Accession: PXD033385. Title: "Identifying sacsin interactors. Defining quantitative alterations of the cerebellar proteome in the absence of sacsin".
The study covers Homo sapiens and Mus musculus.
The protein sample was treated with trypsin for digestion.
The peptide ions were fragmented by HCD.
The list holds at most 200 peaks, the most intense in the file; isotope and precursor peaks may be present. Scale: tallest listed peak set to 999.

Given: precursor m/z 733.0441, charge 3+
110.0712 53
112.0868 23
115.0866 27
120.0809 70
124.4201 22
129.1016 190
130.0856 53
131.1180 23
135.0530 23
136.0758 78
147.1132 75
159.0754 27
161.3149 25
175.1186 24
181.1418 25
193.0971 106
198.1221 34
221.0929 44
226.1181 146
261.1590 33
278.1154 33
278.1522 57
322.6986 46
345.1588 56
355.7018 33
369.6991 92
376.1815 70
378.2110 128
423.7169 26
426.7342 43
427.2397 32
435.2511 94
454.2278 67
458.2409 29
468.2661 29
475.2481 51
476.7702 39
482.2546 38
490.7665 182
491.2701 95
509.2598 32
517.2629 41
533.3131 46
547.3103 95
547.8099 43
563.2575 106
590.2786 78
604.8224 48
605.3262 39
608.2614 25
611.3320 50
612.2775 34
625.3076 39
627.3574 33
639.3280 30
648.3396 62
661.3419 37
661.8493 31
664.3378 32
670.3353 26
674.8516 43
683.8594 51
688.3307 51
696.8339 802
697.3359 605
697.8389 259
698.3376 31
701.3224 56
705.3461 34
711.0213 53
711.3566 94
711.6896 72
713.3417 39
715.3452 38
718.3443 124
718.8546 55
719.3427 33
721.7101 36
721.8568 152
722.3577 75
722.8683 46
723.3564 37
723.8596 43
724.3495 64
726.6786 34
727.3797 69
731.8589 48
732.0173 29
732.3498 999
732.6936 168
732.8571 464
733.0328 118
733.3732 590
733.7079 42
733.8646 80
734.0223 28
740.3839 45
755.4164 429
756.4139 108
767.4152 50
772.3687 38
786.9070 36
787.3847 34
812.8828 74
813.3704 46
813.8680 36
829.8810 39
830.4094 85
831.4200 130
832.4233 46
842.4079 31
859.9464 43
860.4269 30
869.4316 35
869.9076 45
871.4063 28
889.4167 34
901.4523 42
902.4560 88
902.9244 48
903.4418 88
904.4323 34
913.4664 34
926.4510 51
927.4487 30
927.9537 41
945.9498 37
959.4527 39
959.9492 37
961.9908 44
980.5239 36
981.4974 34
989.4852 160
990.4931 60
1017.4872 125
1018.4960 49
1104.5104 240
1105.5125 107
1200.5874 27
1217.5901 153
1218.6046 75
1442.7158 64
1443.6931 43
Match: KGRGDIQPQLDSALQDVNDK
Certainty: 0.99
Theoretical neutral mass: 2196.1135 Da
Mass error: -1.4 ppm
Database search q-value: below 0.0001
Neutral mass: 2196.110 Da
Peak labels:
112.09	imm. R-NH3
129.10	y1-H2O
130.09	y1-NH3
147.11	y1
159.08	internal SA
198.12	internal QP-CO
226.12	internal QP
369.70	b7-NH3++
376.18	y3
378.21	b7++
426.73	b8++
427.24	b8++ isotope
454.23	internal DIQP
475.25	y4
482.25	b9-NH3++
490.77	b9++
491.27	b9++ isotope
547.31	b10++
547.81	b10++ isotope
590.28	y5
604.82	b11++
605.33	b11++ isotope
627.36	b6
639.33	b12-H2O++
648.34	b12++
664.34	y12-H2O++
674.85	b13-H2O++
683.86	b13++
713.34	y13-NH3++
718.34	y6
719.34	y6 isotope
721.86	y13++
722.36	y13++ isotope
727.38	p-NH3+++
755.42	b7
756.41	b7 isotope
831.42	y7
832.42	y7 isotope
902.46	y8
980.52	b9
989.49	y9
990.49	y9 isotope
1017.49	b19-NH3++
1104.51	y10
1105.51	y10 isotope
1200.59	y11-NH3
1217.59	y11
1442.72	y13